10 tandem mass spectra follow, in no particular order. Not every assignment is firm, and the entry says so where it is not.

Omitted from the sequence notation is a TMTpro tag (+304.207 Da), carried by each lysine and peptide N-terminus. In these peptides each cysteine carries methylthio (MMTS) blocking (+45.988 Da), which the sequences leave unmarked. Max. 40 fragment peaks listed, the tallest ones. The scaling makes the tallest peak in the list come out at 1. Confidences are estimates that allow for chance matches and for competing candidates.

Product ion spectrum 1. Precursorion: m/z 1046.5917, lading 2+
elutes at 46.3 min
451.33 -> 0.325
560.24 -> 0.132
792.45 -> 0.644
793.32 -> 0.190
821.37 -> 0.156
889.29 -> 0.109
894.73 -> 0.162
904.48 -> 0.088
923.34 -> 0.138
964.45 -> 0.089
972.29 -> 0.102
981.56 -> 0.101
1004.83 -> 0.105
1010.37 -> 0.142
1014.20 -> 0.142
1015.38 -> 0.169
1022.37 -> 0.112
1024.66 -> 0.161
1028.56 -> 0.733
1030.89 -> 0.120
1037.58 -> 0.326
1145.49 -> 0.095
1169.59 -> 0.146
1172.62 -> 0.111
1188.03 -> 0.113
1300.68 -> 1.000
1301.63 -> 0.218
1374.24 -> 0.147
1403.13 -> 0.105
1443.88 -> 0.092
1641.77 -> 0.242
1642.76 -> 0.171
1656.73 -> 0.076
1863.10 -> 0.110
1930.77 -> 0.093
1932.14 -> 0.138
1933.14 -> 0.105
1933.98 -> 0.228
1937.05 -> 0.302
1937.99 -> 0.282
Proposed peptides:
  GKETFEPEDK (fairly high, 90%)
Ions assigned:
  451.33 y1
  792.45 y4
  793.32 y4 isotope
  821.37 b9(2+)
  904.48 y5-NH3
  1024.66 b4
  1037.58 precursor-H2O(2+)
  1169.59 y7
  1300.68 b6
  1301.63 b6 isotope
  1641.77 b9
  1642.76 b9 isotope

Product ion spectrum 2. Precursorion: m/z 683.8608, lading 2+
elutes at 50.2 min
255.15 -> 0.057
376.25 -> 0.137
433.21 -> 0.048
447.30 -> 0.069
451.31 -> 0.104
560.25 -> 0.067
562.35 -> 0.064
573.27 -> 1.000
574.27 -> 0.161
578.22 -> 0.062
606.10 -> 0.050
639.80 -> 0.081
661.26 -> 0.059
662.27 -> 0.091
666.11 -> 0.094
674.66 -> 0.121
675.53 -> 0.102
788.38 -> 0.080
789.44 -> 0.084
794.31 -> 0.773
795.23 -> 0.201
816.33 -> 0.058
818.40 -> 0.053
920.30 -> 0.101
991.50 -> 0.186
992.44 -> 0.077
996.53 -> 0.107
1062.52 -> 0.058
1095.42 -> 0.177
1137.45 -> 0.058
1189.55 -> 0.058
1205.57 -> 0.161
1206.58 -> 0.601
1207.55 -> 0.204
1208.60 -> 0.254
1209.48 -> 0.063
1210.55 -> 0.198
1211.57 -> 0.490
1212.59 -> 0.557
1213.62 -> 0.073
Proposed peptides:
  AAMTDAMVPR (high, 99%)
Ions assigned:
  255.15 y2-NH3
  376.25 b1
  447.30 b2
  560.25 b3-H2O
  573.27 y5
  574.27 y5 isotope
  578.22 b3
  661.26 b4-H2O
  674.66 precursor-H2O(2+)
  789.44 y7
  794.31 b5
  795.23 b5 isotope
  920.30 y8
  991.50 y9
  992.44 y9 isotope
  996.53 b7
  1095.42 b8

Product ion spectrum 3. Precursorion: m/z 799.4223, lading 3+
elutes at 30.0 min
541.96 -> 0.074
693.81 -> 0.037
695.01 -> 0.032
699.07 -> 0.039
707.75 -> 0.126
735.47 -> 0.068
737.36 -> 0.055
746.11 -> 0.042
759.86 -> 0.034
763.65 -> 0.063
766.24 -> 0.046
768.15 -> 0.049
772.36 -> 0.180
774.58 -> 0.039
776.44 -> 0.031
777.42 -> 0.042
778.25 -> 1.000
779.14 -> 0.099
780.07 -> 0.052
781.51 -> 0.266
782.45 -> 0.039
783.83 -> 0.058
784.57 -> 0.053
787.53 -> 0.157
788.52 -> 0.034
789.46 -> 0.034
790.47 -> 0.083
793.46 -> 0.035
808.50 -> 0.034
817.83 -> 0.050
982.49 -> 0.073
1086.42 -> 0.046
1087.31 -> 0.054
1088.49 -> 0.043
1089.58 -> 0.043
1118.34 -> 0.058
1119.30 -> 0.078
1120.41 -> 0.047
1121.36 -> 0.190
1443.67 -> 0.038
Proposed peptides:
  SKEESSGTPAHQM[Oxidation]NLR (low, 60%)
Ions assigned:
  707.75 b8(2+)
  778.25 y14-H2O(2+) or y14-NH3(2+)
  982.49 y8
  1443.67 y13

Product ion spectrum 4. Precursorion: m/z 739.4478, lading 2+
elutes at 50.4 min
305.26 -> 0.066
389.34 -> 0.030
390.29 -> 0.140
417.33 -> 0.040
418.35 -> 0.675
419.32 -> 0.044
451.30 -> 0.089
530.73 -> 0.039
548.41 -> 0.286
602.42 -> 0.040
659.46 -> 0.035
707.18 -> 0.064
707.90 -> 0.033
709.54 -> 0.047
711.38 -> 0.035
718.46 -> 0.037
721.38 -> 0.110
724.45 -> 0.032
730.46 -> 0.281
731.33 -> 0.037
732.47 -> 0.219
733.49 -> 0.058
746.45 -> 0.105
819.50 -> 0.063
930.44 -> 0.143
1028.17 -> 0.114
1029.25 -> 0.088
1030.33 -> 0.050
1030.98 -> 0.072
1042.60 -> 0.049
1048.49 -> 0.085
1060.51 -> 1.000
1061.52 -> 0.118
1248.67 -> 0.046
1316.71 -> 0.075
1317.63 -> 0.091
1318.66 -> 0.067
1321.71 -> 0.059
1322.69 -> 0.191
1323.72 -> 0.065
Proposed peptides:
  LPSGSPSPK (high, 99%)
Ions assigned:
  390.29 a1
  418.35 b1
  419.32 b1 isotope
  451.30 y1
  530.73 y8(2+)
  548.41 y2
  602.42 b3
  659.46 b4
  718.46 a5
  730.46 precursor-H2O(2+)
  732.47 y4
  733.49 y4 isotope
  746.45 b5
  819.50 y5
  930.44 b7
  1042.60 y8-H2O
  1060.51 y8
  1061.52 y8 isotope

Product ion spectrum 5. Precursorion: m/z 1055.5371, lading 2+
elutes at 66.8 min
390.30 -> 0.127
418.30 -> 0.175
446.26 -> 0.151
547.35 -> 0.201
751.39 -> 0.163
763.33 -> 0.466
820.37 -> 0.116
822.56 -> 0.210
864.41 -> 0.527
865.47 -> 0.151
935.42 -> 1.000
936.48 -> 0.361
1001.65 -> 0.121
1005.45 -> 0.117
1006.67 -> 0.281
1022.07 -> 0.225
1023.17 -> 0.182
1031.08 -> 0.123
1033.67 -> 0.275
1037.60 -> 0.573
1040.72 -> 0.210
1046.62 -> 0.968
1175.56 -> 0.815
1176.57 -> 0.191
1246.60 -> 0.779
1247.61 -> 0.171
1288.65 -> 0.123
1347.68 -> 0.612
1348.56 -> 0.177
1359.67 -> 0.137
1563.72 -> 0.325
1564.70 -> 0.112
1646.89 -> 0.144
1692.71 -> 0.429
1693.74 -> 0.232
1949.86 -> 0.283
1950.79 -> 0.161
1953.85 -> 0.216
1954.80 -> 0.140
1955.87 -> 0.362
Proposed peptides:
  IESETPVDLASSMPSSR (high, 99%)
Ions assigned:
  390.30 a1
  418.30 b1
  446.26 y4
  547.35 b2
  751.39 y7
  763.33 b4
  822.56 y8
  864.41 b5
  865.47 b5 isotope
  935.42 y9
  936.48 y9 isotope
  1046.62 precursor-H2O(2+)
  1175.56 b8
  1176.57 b8 isotope
  1246.60 y12
  1247.61 y12 isotope
  1288.65 b9
  1347.68 y13
  1348.56 y13 isotope
  1359.67 b10
  1563.72 y15
  1564.70 y15 isotope
  1646.89 b13-H2O
  1692.71 y16
  1693.74 y16 isotope

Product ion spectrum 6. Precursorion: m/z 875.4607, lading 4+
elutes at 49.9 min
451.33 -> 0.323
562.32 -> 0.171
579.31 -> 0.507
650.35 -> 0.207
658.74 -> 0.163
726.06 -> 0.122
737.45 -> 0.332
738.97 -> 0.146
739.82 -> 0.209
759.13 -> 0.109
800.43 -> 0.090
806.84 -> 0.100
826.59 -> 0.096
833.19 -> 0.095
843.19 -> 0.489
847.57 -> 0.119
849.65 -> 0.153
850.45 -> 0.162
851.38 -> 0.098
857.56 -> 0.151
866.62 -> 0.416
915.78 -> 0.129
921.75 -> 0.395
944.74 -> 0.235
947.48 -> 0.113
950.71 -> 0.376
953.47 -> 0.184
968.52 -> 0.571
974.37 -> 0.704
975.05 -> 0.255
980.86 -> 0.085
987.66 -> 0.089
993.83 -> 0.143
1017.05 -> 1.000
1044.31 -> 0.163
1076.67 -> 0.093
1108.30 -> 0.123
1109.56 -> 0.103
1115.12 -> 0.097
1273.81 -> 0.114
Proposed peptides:
  GM[Oxidation]LHEEKPGEQILEGGSESESAQK (high, 98%)
Ions assigned:
  451.33 y1
  562.32 y2-NH3
  579.31 y2
  650.35 y3
  658.74 b12(3+)
  737.45 y4
  849.65 b18(3+)
  866.62 y5
  921.75 b20(3+)
  950.71 b21(3+)
  953.47 y6
  974.37 b22(3+)
  987.66 b12(2+)
  1044.31 b13(2+)
  1273.81 b18(2+)

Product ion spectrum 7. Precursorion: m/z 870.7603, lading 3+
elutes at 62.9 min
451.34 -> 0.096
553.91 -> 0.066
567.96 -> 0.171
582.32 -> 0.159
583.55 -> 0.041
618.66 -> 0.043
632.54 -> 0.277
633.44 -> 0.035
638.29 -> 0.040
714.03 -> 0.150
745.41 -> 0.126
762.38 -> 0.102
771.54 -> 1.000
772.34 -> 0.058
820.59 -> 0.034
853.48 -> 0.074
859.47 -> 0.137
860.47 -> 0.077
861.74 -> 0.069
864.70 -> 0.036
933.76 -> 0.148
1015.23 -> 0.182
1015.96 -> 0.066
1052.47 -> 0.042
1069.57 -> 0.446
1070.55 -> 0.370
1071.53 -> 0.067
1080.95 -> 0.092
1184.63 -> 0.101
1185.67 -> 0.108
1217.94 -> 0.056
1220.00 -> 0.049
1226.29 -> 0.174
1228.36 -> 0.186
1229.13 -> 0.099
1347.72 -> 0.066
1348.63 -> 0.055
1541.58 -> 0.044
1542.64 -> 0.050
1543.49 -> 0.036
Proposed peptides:
  AMMSQSGHEYDPINYMK (high, 99%)
Ions assigned:
  451.34 y1
  567.96 b8(2+)
  582.32 y2
  632.54 b9(2+)
  638.29 b3
  714.03 b10(2+)
  745.41 y3
  762.38 b11-H2O(2+)
  771.54 b11(2+)
  853.48 b5
  859.47 y4
  860.47 y4 isotope
  933.76 b14(2+)
  1015.23 b15(2+)
  1052.47 y15(2+)
  1069.57 y6
  1070.55 y6 isotope
  1080.95 b16(2+)
  1184.63 y7
  1347.72 y8
  1348.63 y8 isotope
  1541.58 b11
  1542.64 b11 isotope

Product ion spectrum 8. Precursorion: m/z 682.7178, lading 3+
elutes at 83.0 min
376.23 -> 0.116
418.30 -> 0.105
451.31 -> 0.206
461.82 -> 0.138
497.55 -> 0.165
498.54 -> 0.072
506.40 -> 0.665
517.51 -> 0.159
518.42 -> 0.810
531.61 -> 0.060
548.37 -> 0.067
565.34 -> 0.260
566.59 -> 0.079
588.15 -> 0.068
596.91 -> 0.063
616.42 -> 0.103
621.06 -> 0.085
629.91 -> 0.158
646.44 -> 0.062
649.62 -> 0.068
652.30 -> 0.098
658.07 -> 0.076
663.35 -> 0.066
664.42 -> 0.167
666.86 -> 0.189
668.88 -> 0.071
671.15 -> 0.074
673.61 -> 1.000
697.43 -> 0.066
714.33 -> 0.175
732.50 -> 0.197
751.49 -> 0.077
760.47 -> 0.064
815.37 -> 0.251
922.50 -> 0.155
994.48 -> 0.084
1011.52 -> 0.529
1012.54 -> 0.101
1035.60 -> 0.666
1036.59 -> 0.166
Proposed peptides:
  TVFVGNLPVTCNK (high, 99%)
Ions assigned:
  376.23 b4(2+)
  451.31 y1
  461.82 b6(2+)
  506.40 y6(2+)
  518.42 b7(2+)
  548.37 y2-NH3
  565.34 y2
  616.42 b9(2+)
  652.30 b3
  658.07 b10-H2O(2+)
  666.86 b10(2+)
  714.33 y3
  732.50 b11-H2O(2+)
  751.49 b4
  815.37 y4
  922.50 b6
  994.48 y6-NH3
  1011.52 y6
  1012.54 y6 isotope
  1035.60 b7
  1036.59 b7 isotope

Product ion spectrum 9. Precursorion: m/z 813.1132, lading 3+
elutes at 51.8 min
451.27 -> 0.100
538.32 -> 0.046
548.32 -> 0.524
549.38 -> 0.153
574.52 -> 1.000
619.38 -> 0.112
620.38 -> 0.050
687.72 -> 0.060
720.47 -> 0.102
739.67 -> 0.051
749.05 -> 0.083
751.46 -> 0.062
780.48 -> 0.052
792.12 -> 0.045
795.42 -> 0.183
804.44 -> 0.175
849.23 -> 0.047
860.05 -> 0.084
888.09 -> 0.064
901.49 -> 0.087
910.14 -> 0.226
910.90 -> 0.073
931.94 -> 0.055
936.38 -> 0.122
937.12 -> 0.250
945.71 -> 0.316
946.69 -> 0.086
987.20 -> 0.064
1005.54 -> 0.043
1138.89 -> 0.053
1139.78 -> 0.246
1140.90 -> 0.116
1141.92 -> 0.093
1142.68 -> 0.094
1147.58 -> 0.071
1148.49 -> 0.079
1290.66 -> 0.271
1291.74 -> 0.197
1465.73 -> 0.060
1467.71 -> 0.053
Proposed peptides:
  VFRPVEDPESEQTAPK (high, 99%)
Ions assigned:
  451.27 y1
  548.32 y2
  549.38 y2 isotope
  574.52 b7(2+)
  619.38 y3
  620.38 y3 isotope
  720.47 y4
  795.42 b11(2+)
  804.44 b4
  910.14 b13(2+)
  936.38 b14-H2O(2+)
  945.71 b14(2+)
  1147.58 b7
  1290.66 y9
  1291.74 y9 isotope

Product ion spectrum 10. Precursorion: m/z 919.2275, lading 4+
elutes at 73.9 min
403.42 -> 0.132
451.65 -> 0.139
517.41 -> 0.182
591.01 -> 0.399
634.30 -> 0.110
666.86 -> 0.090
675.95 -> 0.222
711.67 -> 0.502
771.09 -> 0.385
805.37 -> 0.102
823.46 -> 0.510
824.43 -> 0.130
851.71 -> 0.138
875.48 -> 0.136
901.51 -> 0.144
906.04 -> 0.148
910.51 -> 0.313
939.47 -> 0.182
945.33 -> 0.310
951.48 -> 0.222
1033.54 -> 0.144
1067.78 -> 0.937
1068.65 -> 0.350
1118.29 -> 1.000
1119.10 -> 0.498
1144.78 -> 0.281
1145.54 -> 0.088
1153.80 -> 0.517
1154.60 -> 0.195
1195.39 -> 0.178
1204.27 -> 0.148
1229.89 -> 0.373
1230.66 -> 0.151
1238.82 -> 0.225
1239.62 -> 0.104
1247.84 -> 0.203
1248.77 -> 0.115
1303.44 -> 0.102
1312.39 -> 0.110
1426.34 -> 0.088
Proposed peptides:
  TGTGTTPLFSTATPGYTMASGSVYSPPTRPLPR (fairly high, 90%)
Ions assigned:
  517.41 b8(2+)
  591.01 b9(2+)
  634.30 b10(2+)
  771.09 b13(2+)
  805.37 b6-H2O
  823.46 b6
  824.43 b6 isotope
  951.48 y27(3+)
  1033.54 b8
  1067.78 y20(2+)
  1118.29 y21(2+)
  1153.80 y22(2+)
  1204.27 y23(2+)
  1238.82 y24-H2O(2+)
  1247.84 y24(2+)
  1312.39 y25-H2O(2+)
  1426.34 y27(2+)

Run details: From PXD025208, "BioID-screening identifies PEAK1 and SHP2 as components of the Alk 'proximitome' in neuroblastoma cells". The sample under study is from Homo sapiens. The sample: strain: neuroblastoma cell line expressing inducible ALK-BirA*; material: cells; extract: streptavidin pull-down of biotinylated proteins. The digest was prepared with trypsin. Spectra were recorded on Orbitrap Fusion Lumos using CID fragmentation. Expect fragment mass errors of up to 0.5 m/z.